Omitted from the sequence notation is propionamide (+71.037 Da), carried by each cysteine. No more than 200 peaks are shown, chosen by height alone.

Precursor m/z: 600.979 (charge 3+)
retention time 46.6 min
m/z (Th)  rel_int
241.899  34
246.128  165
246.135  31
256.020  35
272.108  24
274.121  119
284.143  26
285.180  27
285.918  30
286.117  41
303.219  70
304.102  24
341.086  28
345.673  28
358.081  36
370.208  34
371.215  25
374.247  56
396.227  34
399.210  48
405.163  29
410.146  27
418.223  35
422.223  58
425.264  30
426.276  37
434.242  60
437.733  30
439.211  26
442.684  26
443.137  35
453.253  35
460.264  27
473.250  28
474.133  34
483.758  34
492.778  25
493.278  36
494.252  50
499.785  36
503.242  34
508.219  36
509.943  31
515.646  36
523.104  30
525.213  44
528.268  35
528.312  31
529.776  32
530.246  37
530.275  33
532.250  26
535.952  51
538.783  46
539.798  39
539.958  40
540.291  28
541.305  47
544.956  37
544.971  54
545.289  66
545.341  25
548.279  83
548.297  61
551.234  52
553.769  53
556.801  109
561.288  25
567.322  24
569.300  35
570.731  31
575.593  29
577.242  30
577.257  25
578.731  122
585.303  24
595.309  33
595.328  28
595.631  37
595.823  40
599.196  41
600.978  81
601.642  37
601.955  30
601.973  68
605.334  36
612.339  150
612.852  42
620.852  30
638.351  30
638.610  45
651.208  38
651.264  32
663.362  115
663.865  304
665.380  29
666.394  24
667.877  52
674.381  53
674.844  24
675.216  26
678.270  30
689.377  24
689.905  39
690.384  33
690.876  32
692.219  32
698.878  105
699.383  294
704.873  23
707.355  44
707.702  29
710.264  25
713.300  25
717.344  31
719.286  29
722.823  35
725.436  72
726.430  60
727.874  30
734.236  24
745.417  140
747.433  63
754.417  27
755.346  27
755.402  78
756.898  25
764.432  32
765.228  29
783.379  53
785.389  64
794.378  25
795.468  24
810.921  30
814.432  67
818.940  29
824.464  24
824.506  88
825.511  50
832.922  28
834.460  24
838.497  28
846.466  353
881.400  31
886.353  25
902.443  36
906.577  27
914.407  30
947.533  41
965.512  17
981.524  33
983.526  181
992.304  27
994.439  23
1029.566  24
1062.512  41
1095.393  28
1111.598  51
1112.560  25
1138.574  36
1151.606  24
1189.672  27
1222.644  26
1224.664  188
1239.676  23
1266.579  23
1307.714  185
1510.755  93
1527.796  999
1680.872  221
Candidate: CVMATLQHTAEEIKR
Confidence: 0.99
Modifications: only the fixed ones
Chemical formula: C75H129N23O24S2
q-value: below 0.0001
Organism: Homo sapiens
Observed mass: 1799.915 Da
Order not shown by the fragments: C1-V2, L6-Q7, E12-R15
Assigned peaks: a2 at 246.13, b2 at 274.12, b3 at 405.16, y8-NH3++ at 483.76, y4-NH3 at 528.31, y4 at 545.34, b5 at 577.24, y11++ at 663.36, y5 at 674.38, y12++ at 698.88, y6 at 745.42, y13-H2O++ at 755.40, y7 at 846.47, y8-H2O at 965.51, y8 at 983.53, y10 at 1224.66, y11-H2O at 1307.71, y13-NH3 at 1510.76, y13 at 1527.80

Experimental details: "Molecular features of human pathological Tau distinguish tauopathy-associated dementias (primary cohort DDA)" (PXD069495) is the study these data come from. The origin of the sample is Homo sapiens. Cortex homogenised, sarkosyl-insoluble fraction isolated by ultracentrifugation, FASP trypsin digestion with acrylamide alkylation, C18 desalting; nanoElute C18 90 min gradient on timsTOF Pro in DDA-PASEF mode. Conditions of this sample: material: cerebral cortex; clinical group: chronic traumatic encephalopathy; extract: sarkosyl-insoluble fraction. Protease used: trypsin. Mass spectrometer: timsTOF Pro.